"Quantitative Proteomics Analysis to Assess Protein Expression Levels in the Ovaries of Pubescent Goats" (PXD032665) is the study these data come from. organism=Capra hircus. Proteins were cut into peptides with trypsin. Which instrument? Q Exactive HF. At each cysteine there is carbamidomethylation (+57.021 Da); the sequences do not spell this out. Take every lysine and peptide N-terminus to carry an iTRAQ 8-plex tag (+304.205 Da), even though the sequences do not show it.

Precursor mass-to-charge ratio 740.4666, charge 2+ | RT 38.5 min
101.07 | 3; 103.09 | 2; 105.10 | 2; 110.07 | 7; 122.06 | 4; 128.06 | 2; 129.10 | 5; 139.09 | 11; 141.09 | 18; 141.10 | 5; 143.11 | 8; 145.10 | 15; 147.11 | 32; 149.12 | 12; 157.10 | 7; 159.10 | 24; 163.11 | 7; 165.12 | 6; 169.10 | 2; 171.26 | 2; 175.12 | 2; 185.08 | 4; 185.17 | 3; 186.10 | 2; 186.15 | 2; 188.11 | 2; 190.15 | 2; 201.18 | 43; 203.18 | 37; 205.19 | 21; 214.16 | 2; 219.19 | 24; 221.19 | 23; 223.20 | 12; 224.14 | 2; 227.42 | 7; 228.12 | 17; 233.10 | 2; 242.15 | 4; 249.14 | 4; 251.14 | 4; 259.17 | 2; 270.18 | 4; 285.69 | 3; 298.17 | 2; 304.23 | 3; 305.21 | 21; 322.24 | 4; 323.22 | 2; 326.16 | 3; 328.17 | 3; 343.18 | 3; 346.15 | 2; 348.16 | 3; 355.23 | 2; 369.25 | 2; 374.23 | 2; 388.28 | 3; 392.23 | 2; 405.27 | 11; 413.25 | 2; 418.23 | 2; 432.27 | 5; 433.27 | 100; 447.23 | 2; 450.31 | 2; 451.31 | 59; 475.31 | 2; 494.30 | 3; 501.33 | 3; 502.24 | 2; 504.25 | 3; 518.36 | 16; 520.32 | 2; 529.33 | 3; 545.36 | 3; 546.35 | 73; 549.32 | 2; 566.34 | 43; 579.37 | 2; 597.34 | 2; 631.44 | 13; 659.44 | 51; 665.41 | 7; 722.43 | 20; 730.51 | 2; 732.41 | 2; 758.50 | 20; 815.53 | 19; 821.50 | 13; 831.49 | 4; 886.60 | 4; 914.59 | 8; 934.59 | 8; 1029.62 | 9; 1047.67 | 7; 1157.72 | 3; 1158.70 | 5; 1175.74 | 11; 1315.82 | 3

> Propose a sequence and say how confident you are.
- QLIVGVN[Deamidated]K: near certain

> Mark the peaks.
101.07 Imm-Q, 129.10 int(VG-CO), 157.10 int(VG), 305.21 whole tag, 369.25 int(IVGV), 405.27 a1, 433.27 b1, 451.31 y1, 518.36 a2, 529.33 b2-NH3, 546.35 b2, 549.32 y2-NH3, 566.34 y2, 631.44 a3, 659.44 b3, 665.41 y3, 722.43 y4, 758.50 b4, 815.53 b5, 821.50 y5, 886.60 a6, 914.59 b6, 934.59 y6, 1029.62 b7, 1047.67 y7